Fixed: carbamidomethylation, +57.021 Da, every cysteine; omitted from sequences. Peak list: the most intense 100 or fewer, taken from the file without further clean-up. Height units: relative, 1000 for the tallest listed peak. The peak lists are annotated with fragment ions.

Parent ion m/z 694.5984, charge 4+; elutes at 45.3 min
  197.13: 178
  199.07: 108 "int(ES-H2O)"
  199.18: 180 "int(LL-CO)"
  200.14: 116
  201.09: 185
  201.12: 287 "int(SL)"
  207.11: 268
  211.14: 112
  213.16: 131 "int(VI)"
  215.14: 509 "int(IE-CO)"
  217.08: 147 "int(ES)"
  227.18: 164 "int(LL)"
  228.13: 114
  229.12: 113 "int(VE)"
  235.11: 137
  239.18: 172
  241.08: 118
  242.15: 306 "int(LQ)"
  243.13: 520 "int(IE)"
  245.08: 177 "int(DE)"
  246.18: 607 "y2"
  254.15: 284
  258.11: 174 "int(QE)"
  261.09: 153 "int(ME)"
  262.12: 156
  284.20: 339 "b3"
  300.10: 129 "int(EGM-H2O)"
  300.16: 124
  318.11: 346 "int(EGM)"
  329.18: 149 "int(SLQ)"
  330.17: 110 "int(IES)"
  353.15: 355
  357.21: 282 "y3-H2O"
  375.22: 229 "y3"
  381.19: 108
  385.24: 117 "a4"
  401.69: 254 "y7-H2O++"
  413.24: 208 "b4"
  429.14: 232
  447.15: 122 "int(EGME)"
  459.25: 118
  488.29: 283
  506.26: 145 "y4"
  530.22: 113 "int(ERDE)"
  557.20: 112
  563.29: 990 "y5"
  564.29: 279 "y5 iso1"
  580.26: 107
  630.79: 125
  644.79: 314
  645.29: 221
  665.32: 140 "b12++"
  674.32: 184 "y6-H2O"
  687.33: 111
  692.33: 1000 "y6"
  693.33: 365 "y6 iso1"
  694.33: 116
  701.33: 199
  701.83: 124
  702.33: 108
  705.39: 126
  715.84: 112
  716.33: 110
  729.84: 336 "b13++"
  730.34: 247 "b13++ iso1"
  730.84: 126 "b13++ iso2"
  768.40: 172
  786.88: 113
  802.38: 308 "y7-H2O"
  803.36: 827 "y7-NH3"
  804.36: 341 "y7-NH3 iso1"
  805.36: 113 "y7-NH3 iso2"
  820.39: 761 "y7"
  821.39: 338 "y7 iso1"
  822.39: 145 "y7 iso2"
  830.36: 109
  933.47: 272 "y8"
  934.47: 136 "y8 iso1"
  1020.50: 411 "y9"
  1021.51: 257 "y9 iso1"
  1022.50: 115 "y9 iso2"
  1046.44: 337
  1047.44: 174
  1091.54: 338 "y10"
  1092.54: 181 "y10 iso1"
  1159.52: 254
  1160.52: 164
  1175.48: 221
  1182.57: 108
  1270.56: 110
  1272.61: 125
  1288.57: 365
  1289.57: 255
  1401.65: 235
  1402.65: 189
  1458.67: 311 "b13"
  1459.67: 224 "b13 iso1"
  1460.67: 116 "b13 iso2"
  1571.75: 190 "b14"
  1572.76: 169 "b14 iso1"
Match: AVIESENSVERDELLASLQEGMEVK - 99%
Modifications: none | Elemental formula: C116H195N31O45S | Calculated mass: 2774.3644 Da | Error: +0.0 ppm | Explained intensity: 66% | Bonds covered: 14 of 24 | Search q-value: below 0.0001 | Measured neutral mass: 2774.364 Da | Stretches of unproven order: A1-I3, S5-D12, V24-K25

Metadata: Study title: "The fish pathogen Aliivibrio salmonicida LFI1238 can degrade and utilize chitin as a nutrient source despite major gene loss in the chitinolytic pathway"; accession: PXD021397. Source species: Aliivibrio salmonicida LFI1238. Experimental condition: strain: LFI1238; medium: minimal medium with 1% beta-chitin as sole carbon source; time: mid-exponential phase. For digestion, trypsin was used. Fragmentation was carried out by HCD, with Q Exactive as the instrument.